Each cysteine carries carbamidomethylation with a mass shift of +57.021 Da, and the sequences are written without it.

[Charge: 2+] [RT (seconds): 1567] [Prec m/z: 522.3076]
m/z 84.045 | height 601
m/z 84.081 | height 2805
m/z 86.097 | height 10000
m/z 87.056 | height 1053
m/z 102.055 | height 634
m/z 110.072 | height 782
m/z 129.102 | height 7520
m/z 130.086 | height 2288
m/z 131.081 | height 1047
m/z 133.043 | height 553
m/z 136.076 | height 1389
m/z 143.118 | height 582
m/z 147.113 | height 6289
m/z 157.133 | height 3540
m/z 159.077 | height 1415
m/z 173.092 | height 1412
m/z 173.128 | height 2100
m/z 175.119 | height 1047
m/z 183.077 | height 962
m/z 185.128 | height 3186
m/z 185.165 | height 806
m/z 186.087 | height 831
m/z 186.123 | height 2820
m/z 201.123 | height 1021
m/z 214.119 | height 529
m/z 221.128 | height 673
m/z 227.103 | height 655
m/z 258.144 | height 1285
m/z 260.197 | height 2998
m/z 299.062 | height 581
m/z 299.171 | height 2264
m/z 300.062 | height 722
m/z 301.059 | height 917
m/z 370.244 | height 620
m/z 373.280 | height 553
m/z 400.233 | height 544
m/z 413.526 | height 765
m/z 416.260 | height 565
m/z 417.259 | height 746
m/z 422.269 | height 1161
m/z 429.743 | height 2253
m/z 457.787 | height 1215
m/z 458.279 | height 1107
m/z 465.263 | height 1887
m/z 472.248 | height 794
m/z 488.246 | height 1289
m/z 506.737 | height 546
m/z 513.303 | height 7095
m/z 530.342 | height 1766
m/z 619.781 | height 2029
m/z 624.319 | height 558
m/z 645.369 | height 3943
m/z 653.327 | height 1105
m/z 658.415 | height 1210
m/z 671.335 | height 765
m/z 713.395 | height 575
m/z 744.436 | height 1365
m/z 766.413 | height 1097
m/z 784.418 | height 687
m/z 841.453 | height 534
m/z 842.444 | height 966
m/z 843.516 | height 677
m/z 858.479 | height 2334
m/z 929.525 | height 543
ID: EAGKDAVILK
Posterior probability: 0.45
Other contenders: EAGKDAVLLK (confidence 0.45)
Annotated peaks, assuming the first:
mz,ion
84.045,imm(E-H2O)
84.081,imm(K-NH3)
86.097,imm(L/I)
102.055,a1
129.102,y1-H2O
130.086,y1-NH3
147.113,y1
173.092,a2
183.077,b2-H2O
260.197,y2
373.280,y3
422.269,y8(2+)
457.787,y9(2+)
513.303,parent-H2O(2+)
653.327,b7-H2O
658.415,y6
671.335,b7
766.413,b8-H2O
784.418,b8

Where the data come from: Protein cleavage by trypsin.